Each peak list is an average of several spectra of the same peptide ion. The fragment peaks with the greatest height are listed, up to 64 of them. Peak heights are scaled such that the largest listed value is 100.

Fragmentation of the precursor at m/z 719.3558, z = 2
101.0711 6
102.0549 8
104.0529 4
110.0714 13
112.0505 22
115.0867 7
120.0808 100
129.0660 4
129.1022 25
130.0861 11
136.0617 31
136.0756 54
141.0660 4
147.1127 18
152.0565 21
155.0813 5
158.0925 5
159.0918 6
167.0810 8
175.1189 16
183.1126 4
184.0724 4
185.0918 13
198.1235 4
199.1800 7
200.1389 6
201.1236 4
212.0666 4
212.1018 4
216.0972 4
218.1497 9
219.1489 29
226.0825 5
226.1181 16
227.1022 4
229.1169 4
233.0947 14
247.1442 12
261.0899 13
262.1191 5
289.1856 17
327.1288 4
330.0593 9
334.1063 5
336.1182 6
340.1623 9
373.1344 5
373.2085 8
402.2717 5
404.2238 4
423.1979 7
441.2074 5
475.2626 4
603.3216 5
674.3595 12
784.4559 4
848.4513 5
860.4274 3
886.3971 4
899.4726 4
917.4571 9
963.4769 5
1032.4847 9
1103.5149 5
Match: VFNNN(+0.98)GEM(+15.99)LIAAK [0.95]
Calculated monoisotopic mass: 1436.6970 Da; Intensity explained: 40%; Cleavages seen: 7 of 12; Stretches of unproven order: V1-F2, G6-L9
Peak assignments: imm(F) 120.0808; a2 219.1489; y1-H2O 129.1022; y1 147.1127; y3 289.1856; b2 247.1442; y1-NH3 130.0861; y2 218.1497; imm(E) 102.0549; y2-H2O 200.1389; y8 848.4513; internal GEM(+15.99) 334.1063; y4 402.2717; y9 963.4769; y8-CH4SO 784.4559; y2-NH3 201.1236; imm(M) 104.0529; y9-CH4SO 899.4726

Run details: The sample analysed here came from Escherichia coli. Fragmentation type: HCD.